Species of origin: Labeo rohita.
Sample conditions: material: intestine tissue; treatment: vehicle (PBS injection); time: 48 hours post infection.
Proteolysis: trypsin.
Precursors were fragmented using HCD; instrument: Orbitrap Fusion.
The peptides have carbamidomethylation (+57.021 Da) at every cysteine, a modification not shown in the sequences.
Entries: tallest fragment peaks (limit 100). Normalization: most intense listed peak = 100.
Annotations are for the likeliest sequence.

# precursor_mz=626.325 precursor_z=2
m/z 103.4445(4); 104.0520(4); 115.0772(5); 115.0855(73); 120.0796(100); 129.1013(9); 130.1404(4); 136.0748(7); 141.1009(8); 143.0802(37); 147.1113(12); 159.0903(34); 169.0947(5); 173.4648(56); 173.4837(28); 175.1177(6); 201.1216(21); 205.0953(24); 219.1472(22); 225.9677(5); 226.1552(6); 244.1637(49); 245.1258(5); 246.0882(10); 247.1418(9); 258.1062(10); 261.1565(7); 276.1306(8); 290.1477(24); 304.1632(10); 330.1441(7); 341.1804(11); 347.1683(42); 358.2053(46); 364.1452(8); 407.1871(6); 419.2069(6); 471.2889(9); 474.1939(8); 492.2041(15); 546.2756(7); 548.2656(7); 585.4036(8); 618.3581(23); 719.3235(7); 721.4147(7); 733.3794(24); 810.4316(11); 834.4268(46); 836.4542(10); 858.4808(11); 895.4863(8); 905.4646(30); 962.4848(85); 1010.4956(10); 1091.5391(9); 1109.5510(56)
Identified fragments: [(147.1113, "y1 +K"), (244.1637, "y2 +P"), (358.2053, "y3 +N"), (471.2889, "y4 +L"), (618.3581, "y5 +F"), (733.3794, "y6 +D"), (834.4268, "y7 +T"), (905.4646, "y8 +A"), (962.4848, "y9 +G"), (1109.5510, "y10 +F"), (143.0802, "b1 +[+43.0058]-V"), (290.1477, "b2 +F"), (347.1683, "b3 +G"), (129.1013, "y1-H2O"), (226.1552, "y2-H2O"), (341.1804, "y3-NH3"), (1091.5391, "y10-H2O"), (546.2756, "y10-H2O++"), (115.0855, "a1"), (205.0953, "int. FG"), (261.1565, "int. FL"), (276.1306, "int. FGA"), (364.1452, "int. TDF"), (120.0796, "F immonium")]
Peptide matches: {"[+43.0058]-VFGATDFLNPK": "90%"}
Calculated mass: 1250.6295 Da; Share of listed intensity explained: 67%; Bond coverage: 10 of 10; Taxon: Labeo rohita